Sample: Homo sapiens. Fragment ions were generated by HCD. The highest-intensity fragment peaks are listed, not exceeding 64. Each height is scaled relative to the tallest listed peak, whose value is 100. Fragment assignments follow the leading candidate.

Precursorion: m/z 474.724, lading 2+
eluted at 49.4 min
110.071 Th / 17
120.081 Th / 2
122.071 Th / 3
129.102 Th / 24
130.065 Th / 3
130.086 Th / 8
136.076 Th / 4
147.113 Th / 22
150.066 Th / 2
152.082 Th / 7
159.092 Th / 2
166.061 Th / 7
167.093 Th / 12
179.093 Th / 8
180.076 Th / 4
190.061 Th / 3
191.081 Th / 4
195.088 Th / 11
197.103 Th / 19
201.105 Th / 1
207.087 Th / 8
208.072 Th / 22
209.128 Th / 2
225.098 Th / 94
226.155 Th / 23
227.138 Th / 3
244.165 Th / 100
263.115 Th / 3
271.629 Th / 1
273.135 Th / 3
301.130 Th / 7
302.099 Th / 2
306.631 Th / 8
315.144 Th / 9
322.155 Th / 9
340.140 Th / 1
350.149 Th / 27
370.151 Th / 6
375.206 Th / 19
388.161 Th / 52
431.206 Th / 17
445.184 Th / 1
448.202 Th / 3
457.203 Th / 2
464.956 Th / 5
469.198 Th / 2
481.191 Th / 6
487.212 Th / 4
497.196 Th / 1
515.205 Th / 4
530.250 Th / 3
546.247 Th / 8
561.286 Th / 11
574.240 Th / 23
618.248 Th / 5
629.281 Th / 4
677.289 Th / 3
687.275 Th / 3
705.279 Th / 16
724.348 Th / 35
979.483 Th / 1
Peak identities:
147.113  y1
244.165  y2
375.206  y3
561.286  y4
724.348  y5
431.206  y6^2+
225.098  b2
388.161  b3
574.240  b4
705.279  b5
129.102  y1-18
130.086  y1-17
226.155  y2-18
227.138  y2-17
207.087  b2-18
370.151  b3-18
687.275  b5-18
197.103  a2
546.247  a4
677.289  a5
273.135  internal HY-28
301.130  internal HY
322.155  internal YW-28
350.149  internal YW
481.191  internal YWM
487.212  internal HYW
618.248  internal HYWM
110.071  imm(H)
136.076  imm(Y)
159.092  imm(W)
Matches: {"SHYWMPK": "high, 99%"}
PTMs: none; Molecular formula: C45H61N11O10S; Calculated monoisotopic mass: 947.4324 Da; Share of listed intensity explained: 80%; Cleavages seen: 6 of 6; Organism: Homo sapiens; Residues the ladder does not order: none